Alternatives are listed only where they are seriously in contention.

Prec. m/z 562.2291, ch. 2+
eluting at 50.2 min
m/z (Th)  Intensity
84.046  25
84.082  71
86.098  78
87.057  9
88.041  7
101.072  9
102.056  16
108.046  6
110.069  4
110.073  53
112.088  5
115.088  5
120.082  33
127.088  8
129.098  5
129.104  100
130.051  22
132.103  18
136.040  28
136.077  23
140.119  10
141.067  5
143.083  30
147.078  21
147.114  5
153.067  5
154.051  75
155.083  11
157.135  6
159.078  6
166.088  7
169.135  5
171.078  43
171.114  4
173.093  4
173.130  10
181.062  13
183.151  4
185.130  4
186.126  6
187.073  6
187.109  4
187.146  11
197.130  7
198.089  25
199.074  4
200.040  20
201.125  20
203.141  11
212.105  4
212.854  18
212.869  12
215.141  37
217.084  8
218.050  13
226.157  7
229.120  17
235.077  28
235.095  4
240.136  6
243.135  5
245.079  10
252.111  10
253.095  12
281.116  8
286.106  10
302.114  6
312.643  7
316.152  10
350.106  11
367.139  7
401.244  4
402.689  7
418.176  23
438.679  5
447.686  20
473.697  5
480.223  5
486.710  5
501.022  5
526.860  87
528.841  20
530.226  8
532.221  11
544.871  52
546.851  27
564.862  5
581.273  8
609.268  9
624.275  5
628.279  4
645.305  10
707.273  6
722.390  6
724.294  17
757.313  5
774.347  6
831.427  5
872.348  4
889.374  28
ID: SM(+15.99)DELNHDF
Confidence in the match: high
Molecular formula: C46H66N12O19S
Monoisotopic mass: 1122.4288 Da
Precursor error: +13.2 ppm
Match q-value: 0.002
Observed mass: 1122.444 Da
Peak assignments: Imm-L/I = 86.098 | Imm-H = 110.073 | b2-CH4SO = 171.078 | Imm-F = 120.082 | b2 = 235.077 | y7 = 889.374 | Imm-E-H2O = 84.046 | y3 = 418.176 | Imm-E = 102.056 | y4 = 532.221 | b3 = 350.106 | b3-CH4SO = 286.106 | y5 = 645.305 | Imm-N = 87.057 | p-CH4SO^2 = 530.226 | y2 = 281.116 | y1 = 166.088 | Imm-D = 88.041 | y6 = 774.347 | y7-NH3 = 872.348 | y5-NH3 = 628.279

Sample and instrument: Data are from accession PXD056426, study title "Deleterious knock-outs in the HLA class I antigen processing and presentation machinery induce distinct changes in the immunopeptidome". Origin (species): Homo sapiens. Sample details: strain: HAP1; material: cultured cells; extract: HLA class I immunopeptides (W6/32 immunoprecipitation). Protease digestion: not performed. Fragmentation was carried out by HCD, with Q Exactive HF as the instrument.